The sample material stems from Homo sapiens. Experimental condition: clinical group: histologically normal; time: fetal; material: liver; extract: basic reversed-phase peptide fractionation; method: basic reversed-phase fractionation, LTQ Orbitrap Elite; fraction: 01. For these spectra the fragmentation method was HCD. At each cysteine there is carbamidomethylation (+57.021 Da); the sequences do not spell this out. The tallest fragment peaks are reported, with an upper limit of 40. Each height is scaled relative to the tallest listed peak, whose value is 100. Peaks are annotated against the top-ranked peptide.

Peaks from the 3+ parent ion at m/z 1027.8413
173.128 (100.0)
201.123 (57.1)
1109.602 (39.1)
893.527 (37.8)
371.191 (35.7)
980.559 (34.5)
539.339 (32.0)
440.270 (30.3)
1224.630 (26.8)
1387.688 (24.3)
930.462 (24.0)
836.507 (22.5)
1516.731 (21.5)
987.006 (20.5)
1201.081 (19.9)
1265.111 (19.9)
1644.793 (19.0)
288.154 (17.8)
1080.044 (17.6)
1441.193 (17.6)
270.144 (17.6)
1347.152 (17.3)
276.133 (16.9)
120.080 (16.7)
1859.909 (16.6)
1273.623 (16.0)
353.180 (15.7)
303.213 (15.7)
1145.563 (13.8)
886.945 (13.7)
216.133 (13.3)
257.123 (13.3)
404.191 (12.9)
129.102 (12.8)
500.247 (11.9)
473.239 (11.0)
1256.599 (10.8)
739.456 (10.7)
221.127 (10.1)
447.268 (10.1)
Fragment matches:
immonium F: 120.08
y1-H2O: 129.10
a2: 173.13
b2: 201.12
internal-SK: 216.13
internal-QQ: 257.12
b3-H2O: 270.14
internal-FQ: 276.13
b3: 288.15
y2: 303.21
b4-H2O: 371.19
internal-FQQ: 404.19
y3: 440.27
y8²⁺: 447.27
y4: 539.34
y6: 739.46
y7: 836.51
y15²⁺: 886.95
y8: 893.53
y16²⁺: 930.46
y9: 980.56
y17²⁺: 987.01
y18²⁺: 1080.04
y10: 1109.60
y19²⁺: 1145.56
y20-NH3²⁺: 1201.08
y11: 1224.63
y21-NH3²⁺: 1265.11
y21²⁺: 1273.62
y22²⁺: 1347.15
y12: 1387.69
y24²⁺: 1441.19
y13: 1516.73
y14: 1644.79
y16: 1859.91
First choice: SLSTFQQMWISKQEYDESGPSIVHRK
Estimated confidence: secure
Molecular formula: C136H209N37O43S | Theoretical neutral mass: 3080.5026 Da | Error: -0.2 ppm | Neutral mass: 3080.502 Da | Stretches of unproven order: S1-L2, S21-I22, R25-K26